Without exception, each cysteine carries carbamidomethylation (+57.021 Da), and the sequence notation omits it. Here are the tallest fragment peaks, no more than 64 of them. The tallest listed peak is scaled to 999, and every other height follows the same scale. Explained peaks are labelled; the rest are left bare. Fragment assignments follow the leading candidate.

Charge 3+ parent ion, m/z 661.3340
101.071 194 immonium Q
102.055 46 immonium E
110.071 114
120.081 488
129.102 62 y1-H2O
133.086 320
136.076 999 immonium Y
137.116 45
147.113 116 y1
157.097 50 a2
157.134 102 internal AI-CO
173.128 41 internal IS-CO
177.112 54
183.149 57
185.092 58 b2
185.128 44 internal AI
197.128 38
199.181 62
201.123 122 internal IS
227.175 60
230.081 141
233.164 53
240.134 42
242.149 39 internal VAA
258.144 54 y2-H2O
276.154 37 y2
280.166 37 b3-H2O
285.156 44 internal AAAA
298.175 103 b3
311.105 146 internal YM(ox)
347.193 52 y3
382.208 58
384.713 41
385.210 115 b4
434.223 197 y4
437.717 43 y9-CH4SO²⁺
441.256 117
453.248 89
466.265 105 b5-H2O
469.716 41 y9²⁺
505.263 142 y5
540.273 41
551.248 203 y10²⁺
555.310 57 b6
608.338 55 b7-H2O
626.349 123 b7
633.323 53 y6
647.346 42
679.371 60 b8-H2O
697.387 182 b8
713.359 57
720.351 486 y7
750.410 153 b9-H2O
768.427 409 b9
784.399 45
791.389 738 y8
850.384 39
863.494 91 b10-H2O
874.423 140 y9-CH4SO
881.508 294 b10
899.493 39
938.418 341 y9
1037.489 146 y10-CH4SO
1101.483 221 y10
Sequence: SPISVAAAAIYM(ox)ASQASAEK
Match confidence: confident
Next best: none found
Mods: oxidation on M12
Precursor mass error: -1.2 ppm
Explained intensity: 77%
Backbone bonds with an ion: 17 of 19
Protein: Transcription initiation factor IIB (GTF2B, Q00403)
Observed mass: 1980.980 Da

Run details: The sample material stems from Homo sapiens. Digestion was done with trypsin. Tandem mass spectra were obtained by HCD.